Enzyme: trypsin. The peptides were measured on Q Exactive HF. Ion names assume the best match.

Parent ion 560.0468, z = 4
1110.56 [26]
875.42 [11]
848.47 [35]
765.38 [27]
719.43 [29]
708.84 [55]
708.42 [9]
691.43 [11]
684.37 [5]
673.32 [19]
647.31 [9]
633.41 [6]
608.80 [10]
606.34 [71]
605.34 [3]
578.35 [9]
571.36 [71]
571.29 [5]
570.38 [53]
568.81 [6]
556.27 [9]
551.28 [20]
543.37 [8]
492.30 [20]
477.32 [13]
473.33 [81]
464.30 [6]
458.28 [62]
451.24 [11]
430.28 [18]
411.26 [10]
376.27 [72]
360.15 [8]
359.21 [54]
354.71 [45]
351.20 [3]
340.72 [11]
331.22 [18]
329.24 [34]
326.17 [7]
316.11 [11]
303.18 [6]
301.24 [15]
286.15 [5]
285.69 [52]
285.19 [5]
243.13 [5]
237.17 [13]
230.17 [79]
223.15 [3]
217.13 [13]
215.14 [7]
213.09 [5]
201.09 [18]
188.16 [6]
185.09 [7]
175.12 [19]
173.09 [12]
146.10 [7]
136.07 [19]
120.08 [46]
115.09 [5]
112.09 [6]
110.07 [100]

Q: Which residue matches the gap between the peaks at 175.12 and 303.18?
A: Subtraction gives 128.06, which matches the residue mass of glutamine (Q) (128.06).

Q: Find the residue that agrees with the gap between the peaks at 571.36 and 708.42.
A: The distance between the peaks is 137.06, which fits the residue mass of histidine (H), 137.06.

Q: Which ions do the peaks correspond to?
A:
y1 +R	175.12
y2 +Q	303.18
y5^2+ +LER	351.20
y7^2+ +AE	451.24
y9^2+ +AE	551.28
y10^2+ +D	608.80
y11^2+ +E	673.32
y12^2+ +A	708.84
y13^2+ +L	765.38
y14^3+ +H	556.27
b1 +(tmt)-E	359.21
b2 +V	458.28
b3 +I	571.36
b4 +H	708.42
b4^2+	354.71
b5^2+ +L	411.26
b8^2+ +AED	568.81
y2-17	286.15
y4-17	571.29
y5-17	684.37
a1	331.22
a2	430.28
a3	543.37
internal-AE-28	173.09
internal-AE	201.09
internal-EL-28	215.14
internal-EL	243.13
internal-AED	316.11
immonium H	110.07
immonium R-17	112.09
tag ion	230.17

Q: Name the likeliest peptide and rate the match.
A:
1) (tmt)-EVIHLAEDAEAELERQR [0.99]

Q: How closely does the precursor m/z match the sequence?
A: The m/z calculates to 560.0485, so the error is -3.1 ppm.

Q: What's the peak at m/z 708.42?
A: The ion observed at m/z 708.42 is b4. It represents the first 4 residues (EVIH), charge 1+.